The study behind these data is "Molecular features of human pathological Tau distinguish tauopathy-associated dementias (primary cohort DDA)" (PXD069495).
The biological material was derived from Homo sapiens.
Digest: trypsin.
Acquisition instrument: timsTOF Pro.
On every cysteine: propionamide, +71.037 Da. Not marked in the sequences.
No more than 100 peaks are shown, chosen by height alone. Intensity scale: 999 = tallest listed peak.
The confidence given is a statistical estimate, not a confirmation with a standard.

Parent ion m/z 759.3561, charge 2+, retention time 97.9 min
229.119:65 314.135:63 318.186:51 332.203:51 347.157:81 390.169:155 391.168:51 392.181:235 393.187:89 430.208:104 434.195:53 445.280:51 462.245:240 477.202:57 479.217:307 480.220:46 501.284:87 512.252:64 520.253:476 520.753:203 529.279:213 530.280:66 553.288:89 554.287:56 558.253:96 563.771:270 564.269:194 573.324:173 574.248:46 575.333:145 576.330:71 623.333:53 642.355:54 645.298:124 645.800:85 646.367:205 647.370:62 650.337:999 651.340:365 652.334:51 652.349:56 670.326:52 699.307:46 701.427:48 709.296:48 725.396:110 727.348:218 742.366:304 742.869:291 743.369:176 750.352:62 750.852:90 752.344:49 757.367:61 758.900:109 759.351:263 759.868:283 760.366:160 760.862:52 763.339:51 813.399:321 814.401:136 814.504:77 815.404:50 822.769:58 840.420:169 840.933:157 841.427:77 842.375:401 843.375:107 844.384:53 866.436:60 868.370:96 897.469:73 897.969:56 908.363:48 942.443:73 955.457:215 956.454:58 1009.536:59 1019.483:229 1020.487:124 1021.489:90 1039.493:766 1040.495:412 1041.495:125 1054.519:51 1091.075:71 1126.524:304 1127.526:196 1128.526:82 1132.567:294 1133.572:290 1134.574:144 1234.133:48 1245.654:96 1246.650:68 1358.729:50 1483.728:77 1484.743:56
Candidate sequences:
  DLYSPEYPGPSHR, probability 0.99
Elemental formula: C68H96N18O22; Theoretical neutral mass: 1516.6947 Da; Precursor mass error: +2.0 ppm; Intensity explained: 47%; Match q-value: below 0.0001; From protein: Septin-7 (SEPTIN7, Q16181); Position in protein: 74-86; Neutral mass: 1516.698 Da; Order not fixed by the main ion series: D1-L2, G9-R13
Peak assignments:
553.288	y5
650.337	y6
813.399	y7
942.443	y8
1039.493	y9
520.253	y9 2+
1126.524	y10
563.771	y10 2+
645.298	y11 2+
229.119	b2
392.181	b3
479.217	b4
868.370	b7
558.253	b5-H2O
750.352	p-H2O 2+
759.351	p 2+
314.135	internal-SPE
393.187	b3 13C
480.220	b4 13C
520.753	y9 2+ 13C
554.287	y5 13C
564.269	y10 2+ 13C
645.800	y11 2+ 13C
651.340	y6 13C
652.349	y6 13C2
750.852	p-H2O 2+ 13C
814.401	y7 13C
815.404	y7 13C2
1040.495	y9 13C
1041.495	y9 13C2
1127.526	y10 13C
1128.526	y10 13C2